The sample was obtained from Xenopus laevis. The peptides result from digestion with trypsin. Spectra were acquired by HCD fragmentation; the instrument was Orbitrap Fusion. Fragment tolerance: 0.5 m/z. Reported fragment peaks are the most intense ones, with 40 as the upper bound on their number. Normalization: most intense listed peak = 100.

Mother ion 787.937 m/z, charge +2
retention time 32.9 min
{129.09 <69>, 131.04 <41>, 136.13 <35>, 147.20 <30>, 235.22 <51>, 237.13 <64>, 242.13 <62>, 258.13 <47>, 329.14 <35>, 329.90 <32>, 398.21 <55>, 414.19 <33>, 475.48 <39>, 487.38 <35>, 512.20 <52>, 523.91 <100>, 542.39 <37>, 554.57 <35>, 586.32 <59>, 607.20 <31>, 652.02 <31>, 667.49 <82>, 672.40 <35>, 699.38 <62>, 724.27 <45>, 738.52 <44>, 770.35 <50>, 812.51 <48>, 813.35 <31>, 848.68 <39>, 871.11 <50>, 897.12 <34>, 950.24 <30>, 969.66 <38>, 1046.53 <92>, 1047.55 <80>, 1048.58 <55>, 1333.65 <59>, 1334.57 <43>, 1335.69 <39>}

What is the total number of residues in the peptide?
Length: 15 residues.

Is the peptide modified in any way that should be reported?
No.

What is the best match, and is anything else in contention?
LQSEAPHIIVGTPGR
Est. probability: 0.99

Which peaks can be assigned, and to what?
y10^2+ (523.91) | y10 (1046.53) | y13^2+ (667.49) | y7 (699.38) | b2 (242.13) | y13 (1333.65) | y6 (586.32) | b5-17 (512.20) | y8 (812.51) | y13 isotope (1334.57) | y9^2+ (475.48) | y3 or b3 (329.14) | y5 (487.38) | b13^2+ (672.40) | y8 isotope (813.35)

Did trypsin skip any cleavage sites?
The peptide contains none.